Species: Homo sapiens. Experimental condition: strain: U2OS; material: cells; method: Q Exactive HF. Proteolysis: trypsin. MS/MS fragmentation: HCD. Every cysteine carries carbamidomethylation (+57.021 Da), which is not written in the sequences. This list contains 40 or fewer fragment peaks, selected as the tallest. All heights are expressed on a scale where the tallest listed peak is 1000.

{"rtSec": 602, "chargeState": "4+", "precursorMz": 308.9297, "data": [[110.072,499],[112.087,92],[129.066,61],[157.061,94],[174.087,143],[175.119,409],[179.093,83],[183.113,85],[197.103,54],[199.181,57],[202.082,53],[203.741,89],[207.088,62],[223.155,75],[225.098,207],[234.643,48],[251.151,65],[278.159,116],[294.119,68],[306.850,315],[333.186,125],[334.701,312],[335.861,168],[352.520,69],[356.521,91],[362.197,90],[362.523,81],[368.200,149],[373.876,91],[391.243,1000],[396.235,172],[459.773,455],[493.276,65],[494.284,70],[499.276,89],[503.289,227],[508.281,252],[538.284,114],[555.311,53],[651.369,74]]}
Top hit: LNSHLLSHRR
Confidence in the match: confident, 99%
Modifications: none
Chemical formula: C52H89N21O14
Precursor error: -0.1 ppm
Bonds covered: 8 of 9
From protein: Zinc finger protein 496 (ZNF496, Q96IT1)
Taxon: Homo sapiens
Residues the ladder does not order: H8-R9
Ions assigned:
mz,ion
110.072,immonium H
112.087,immonium R-NH3
174.087,int(NS-CO)
175.119,y(1)
197.103,int(SH-CO)
202.082,int(NS)
207.088,int(SH-H2O)
223.155,int(HL-CO)
225.098,int(SH)
234.643,y(3)^2
251.151,int(HL)
278.159,y(4)^2
306.850,y(7)^3
334.701,y(5)^2
335.861,y(8)^3
373.876,y(9)^3
391.243,y(6)^2
459.773,y(7)^2
494.284,y(8)-H2O^2
503.289,y(8)^2
538.284,y(4)-NH3
555.311,y(4)
651.369,y(5)-NH3